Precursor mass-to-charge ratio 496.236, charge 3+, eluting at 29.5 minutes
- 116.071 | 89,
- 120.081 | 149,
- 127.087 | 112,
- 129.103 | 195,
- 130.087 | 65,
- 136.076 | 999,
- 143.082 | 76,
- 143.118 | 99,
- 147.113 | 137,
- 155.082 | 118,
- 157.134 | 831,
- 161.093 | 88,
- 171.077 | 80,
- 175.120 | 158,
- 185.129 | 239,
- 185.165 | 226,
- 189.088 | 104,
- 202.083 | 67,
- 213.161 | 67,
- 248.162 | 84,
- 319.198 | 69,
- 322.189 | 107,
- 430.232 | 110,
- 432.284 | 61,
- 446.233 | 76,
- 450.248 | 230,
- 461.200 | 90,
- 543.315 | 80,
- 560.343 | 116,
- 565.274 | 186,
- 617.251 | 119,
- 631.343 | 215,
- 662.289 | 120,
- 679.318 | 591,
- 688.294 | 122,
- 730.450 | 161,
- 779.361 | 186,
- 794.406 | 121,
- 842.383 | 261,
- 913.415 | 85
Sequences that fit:
  AISTSNAYNDQFR [0.99]
PTMs: none; Bonds covered: 8 of 12; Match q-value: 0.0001; Observed mass: 1485.686 Da; Order not shown by the fragments: A1-I2, S3-N6
Fragment matches:
Imm-F 120.08
Imm-Y 136.08
a2 157.13
internal-ST-28 161.09
internal-ST-18 171.08
y1 175.12
b2 185.13
internal-ST 189.09
internal-SN 202.08
y2 322.19
y3 450.25
y4 565.27
y5-17 662.29
y5 679.32
y6 842.38
y7 913.42

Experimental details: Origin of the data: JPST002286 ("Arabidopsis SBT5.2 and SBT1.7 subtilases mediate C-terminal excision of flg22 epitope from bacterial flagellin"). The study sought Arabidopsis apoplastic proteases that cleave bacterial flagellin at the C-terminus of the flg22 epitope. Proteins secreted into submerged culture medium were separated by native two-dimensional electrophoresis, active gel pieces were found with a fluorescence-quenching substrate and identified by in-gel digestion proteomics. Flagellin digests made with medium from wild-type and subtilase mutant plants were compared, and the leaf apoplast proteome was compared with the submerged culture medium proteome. The proteins had been digested by trypsin. Instrument and fragmentation method: Q Exactive, HCD.